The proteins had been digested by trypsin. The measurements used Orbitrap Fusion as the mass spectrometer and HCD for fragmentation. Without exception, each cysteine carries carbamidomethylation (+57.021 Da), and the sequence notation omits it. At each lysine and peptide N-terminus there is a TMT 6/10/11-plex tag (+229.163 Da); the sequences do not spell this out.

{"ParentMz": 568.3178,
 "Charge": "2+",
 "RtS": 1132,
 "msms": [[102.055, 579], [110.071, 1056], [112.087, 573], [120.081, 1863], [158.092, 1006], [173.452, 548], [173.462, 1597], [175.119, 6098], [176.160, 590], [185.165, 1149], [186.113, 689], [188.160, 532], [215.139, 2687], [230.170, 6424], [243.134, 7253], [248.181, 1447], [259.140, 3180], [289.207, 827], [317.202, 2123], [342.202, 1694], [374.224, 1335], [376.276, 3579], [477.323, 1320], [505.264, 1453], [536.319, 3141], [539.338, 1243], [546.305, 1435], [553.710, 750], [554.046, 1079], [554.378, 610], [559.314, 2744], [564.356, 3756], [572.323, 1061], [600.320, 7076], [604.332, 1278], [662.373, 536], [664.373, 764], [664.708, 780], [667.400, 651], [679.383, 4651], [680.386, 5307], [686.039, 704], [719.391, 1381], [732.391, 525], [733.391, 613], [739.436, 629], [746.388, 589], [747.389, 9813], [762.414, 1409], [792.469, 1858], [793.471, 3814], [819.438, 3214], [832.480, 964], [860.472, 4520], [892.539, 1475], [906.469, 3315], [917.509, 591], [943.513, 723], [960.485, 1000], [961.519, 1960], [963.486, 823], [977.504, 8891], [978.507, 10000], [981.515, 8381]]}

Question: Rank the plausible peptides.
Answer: {"SGPEFITR": 0.99}

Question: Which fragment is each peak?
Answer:
mz,ion
175.119,y1
536.319,y4
762.414,y6
819.438,y7
317.202,b1
374.224,b2
600.320,b4
747.389,b5
860.472,b6
961.519,b7
158.092,y1-NH3
259.140,y2-NH3
943.513,b7-H2O
289.207,a1
572.323,a4
719.391,a5
832.480,a6
559.314,parent-H2O^2
102.055,E immonium
112.087,R-NH3 immonium
120.081,F immonium
230.170,whole tag

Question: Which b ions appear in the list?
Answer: b1, b2, b4, b5, b6 and b7.

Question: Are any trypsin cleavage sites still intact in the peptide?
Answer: No.